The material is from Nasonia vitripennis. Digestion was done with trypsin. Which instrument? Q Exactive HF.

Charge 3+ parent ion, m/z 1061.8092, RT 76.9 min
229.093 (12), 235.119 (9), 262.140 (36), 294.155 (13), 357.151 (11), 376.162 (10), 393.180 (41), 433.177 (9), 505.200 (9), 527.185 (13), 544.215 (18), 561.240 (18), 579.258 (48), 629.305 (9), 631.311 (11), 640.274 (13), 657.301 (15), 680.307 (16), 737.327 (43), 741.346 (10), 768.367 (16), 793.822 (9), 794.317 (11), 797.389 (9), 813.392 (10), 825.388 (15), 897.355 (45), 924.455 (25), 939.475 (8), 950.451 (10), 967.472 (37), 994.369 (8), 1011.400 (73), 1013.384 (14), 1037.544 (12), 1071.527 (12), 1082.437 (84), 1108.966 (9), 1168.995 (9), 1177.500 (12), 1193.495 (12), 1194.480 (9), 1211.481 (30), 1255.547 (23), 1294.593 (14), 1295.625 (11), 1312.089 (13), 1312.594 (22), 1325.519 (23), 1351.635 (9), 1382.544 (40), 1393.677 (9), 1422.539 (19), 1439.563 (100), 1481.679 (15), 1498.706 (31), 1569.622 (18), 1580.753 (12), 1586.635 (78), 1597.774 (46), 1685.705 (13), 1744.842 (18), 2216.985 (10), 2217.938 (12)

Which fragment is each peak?
229.093 = int. NN; 235.119 = int. HP; 262.140 = y(2); 294.155 = int. GVH; 357.151 = int. NNQ; 376.162 = int. FNN; 393.180 = y(3); 433.177 = b(4); 544.215 = b(5)-NH3; 561.240 = b(5); 579.258 = y(4); 631.311 = int. PETGFV; 657.301 = b(6)-NH3; 680.307 = y(5); 737.327 = y(6); 741.346 = b(14)-NH3++; 793.822 = y(14)++; 794.317 = y(14)++ 13C; 813.392 = b(8)-NH3; 897.355 = y(7); 939.475 = a(9); 950.451 = b(9)-NH3; 967.472 = b(9); 994.369 = y(8)-NH3; 1011.400 = y(8); 1082.437 = y(9); 1108.966 = y(20)++; 1168.995 = y(21)-NH3++; 1177.500 = y(21)++; 1211.481 = y(10); 1255.547 = y(23)++; 1312.089 = y(24)++; 1312.594 = y(24)++ 13C; 1325.519 = y(11); 1351.635 = b(13); 1382.544 = y(12); 1422.539 = y(13)-NH3; 1439.563 = y(13); 1481.679 = b(14)-NH3; 1498.706 = b(14); 1580.753 = b(15)-NH3; 1586.635 = y(14); 1597.774 = b(15); 1685.705 = y(15); 1744.842 = b(16)

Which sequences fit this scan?
GFNNQIGVHPETGFVFGGNEANC(cam)GTWMDK
Confidence: very high
Competing matches: none